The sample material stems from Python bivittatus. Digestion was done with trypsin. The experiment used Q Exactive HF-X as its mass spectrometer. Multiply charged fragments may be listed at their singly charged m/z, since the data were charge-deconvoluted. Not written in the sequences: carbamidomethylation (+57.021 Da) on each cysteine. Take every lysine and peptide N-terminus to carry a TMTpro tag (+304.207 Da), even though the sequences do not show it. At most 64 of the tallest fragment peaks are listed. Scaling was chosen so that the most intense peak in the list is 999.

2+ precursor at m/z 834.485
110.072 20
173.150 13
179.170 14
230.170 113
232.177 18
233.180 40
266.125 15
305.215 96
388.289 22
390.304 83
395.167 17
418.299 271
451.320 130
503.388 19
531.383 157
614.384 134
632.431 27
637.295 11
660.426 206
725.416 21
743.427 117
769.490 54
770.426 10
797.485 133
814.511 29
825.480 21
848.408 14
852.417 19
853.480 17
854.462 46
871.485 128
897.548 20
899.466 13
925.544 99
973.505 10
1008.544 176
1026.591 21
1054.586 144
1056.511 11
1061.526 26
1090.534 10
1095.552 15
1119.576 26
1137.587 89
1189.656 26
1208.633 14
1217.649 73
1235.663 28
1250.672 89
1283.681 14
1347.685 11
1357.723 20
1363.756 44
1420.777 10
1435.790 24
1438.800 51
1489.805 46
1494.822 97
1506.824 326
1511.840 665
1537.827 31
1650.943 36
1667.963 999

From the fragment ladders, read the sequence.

Converting the precursor at m/z 834.485 (2+) to neutral mass gives 1666.955 Da.

In the y series, reading runs from the C-terminus and begins at water plus a proton (19.018):
y1 451.320: +432.302 = K(+304.21)
y2 614.384: +163.064 = Y
y3 743.427: +129.043 = E
y4 871.485: +128.058 = Q
y5 1008.544: +137.059 = H
y6 1137.587: +129.043 = E
y7 1250.672: +113.085 = L/I
Interval from the last y ion to the full peptide (MH+): 417.29 = L/I with the terminal +304.21

b series (read from the N-terminus; start 1.007, a proton):
b1 418.299: +417.292 = L/I with the terminal +304.21
b2 531.383: +113.084 = L/I
b3 660.426: +129.043 = E
b4 797.485: +137.059 = H
b5 925.544: +128.059 = Q
b6 1054.586: +129.042 = E
b7 1217.649: +163.063 = Y
Subtract the last b ion from the whole peptide (MH+, less water): 432.30 = K(+304.21)

Sequence matched: LIEHQEYK (theoretical mass 1666.954 Da). Telling L from I takes more than these masses.

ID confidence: very high, 99%
Peak assignments: 451.320 is y1 +K; 614.384 is y2 +Y; 743.427 is y3 +E; 871.485 is y4 +Q; 1008.544 is y5 +H; 1137.587 is y6 +E; 1250.672 is y7 +I; 418.299 is b1 +L; 531.383 is b2 +I; 660.426 is b3 +E; 797.485 is b4 +H; 925.544 is b5 +Q; 1054.586 is b6 +E; 1217.649 is b7 +Y; 725.416 is y3-H2O; 853.480 is y4-H2O; 854.462 is y4-NH3; 1119.576 is y6-H2O; 390.304 is a1; 503.388 is a2; 632.431 is a3; 769.490 is a4; 897.548 is a5; 1026.591 is a6; 1189.656 is a7; 825.480 is parent-H2O²⁺; 1667.963 is parent; 266.125 is int(HQ); 395.167 is int(EHQ); 110.072 is imm(H); 305.215 is cleaved tag